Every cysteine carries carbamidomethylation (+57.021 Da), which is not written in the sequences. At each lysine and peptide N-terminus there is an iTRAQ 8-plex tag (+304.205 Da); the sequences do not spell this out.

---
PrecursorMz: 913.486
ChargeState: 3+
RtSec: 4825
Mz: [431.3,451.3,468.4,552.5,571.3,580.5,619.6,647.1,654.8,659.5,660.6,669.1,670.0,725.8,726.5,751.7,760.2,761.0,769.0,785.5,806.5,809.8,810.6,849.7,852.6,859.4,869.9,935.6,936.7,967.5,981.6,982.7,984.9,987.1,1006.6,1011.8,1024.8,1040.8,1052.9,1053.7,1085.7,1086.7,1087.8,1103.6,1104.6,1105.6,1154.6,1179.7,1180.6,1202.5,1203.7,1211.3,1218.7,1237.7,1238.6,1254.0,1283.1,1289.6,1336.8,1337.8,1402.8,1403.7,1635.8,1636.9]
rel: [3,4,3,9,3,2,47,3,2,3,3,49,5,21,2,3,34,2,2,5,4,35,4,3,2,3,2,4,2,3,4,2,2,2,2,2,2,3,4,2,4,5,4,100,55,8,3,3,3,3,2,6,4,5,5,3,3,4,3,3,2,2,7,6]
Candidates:
1. YLGM[+15.9949]PVANAVISVPAEFDLQQR - 0.99
Calculated monoisotopic mass: 2737.4416 Da; Share of listed intensity explained: 80%; Observed mass: 2737.436 Da
Matched peaks: 431.3: y3, 552.5: y9^2, 619.6: b9^2, 659.5: y5, 669.1: b10^2, 725.8: b11^2, 751.7: y13^2, 760.2: b12-18^2, 769.0: b12^2, 785.5: b4, 806.5: y6, 809.8: b13-18^2, 935.6: y7, 936.7: y7+i, 981.6: b6, 982.7: b6+i, 1006.6: y8, 1040.8: b17^2, 1085.7: y9-18, 1103.6: y9, 1104.6: y9+i, 1218.7: b20^2, 1237.7: b9, 1238.6: b9+i, 1289.6: y11, 1336.8: b10, 1337.8: b10+i, 1402.8: y12, 1403.7: y12+i, 1635.8: b13, 1636.9: b13+i

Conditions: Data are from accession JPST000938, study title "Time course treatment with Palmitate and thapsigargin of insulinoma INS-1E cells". Sample organism: Rattus rattus. Sample conditions: material: INS-1E insulinoma cells; strain: INS-1E. Enzyme used for proteolysis: trypsin. Spectra were recorded on LTQ Orbitrap Velos using CID fragmentation. Fragments were measured at unit resolution, so match them within 0.5 m/z.